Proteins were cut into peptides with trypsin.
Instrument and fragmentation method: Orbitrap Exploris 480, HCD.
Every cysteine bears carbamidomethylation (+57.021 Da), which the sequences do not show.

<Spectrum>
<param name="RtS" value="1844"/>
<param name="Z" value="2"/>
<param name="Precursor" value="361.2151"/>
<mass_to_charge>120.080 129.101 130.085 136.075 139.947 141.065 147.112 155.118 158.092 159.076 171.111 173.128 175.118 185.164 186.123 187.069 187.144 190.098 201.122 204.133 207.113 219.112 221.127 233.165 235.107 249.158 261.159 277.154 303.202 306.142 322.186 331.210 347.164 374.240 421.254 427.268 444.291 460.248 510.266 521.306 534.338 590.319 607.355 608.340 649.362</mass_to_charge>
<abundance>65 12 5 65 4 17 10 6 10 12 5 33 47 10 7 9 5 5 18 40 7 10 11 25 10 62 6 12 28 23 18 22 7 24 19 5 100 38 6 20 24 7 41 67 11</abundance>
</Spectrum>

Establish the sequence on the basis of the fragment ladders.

From precursor m/z 361.2151 and charge 2+, the neutral mass comes to 720.416 Da.

Take water plus a proton (19.018) as the start and read the y series from the C-terminus:
y1 147.112: +128.094 = K
y2 204.133: +57.021 = G
y3 303.202: +99.069 = V
y4 374.240: +71.038 = A
y5 521.306: +147.066 = F
y6 608.340: +87.034 = S
Intact peptide (MH+) less the final y ion: 113.08 = L/I

Answer: the peptide is LSFAVGK, with calculated mass 720.417 Da. The steps do not tell L from I, so the letters chosen there are not shown by the ladders.

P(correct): 99%
Peak annotations:
| m/z | ion |
|---|---|
| 120.08 | F immonium |
| 129.10 | y1-H2O |
| 130.09 | y1-NH3 |
| 147.11 | y1 |
| 173.13 | a2 |
| 186.12 | y2-H2O |
| 201.12 | b2 |
| 204.13 | y2 |
| 261.16 | y5++ |
| 303.20 | y3 |
| 306.14 | int SFA |
| 374.24 | y4 |
| 521.31 | y5 |
| 590.32 | y6-H2O |
| 608.34 | y6 |